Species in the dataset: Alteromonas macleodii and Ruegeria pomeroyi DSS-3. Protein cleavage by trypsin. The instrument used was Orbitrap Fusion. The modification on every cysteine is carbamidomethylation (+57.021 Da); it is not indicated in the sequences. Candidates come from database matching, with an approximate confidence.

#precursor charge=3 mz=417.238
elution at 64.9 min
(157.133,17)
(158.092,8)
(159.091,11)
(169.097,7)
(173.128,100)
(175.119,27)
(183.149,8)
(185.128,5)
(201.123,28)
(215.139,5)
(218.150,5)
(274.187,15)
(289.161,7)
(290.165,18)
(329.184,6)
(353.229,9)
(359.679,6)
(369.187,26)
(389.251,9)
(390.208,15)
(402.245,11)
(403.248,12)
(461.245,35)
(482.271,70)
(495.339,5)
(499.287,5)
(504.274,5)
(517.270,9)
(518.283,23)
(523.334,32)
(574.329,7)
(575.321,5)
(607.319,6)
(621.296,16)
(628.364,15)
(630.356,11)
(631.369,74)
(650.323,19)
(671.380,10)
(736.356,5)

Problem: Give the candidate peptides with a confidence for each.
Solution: RPDLPPIATGGR, probability 0.99

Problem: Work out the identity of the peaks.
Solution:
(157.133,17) ?
(158.092,8) y1-17
(159.091,11) ?
(169.097,7) ?
(173.128,100) ?
(175.119,27) y1
(183.149,8) ?
(185.128,5) ?
(201.123,28) ?
(215.139,5) ?
(218.150,5) ?
(274.187,15) ?
(289.161,7) y3
(290.165,18) b5^2
(329.184,6) ?
(353.229,9) ?
(359.679,6) ?
(369.187,26) b3
(389.251,9) ?
(390.208,15) y4
(402.245,11) ?
(403.248,12) ?
(461.245,35) y5
(482.271,70) b4
(495.339,5) ?
(499.287,5) ?
(504.274,5) ?
(517.270,9) ?
(518.283,23) ?
(523.334,32) ?
(574.329,7) y6
(575.321,5) ?
(607.319,6) ?
(621.296,16) ?
(628.364,15) ?
(630.356,11) ?
(631.369,74) ?
(650.323,19) ?
(671.380,10) y7
(736.356,5) ?

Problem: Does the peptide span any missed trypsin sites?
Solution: Missed cleavages: none.

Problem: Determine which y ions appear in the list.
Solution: y1, y3, y4, y5, y6 and y7.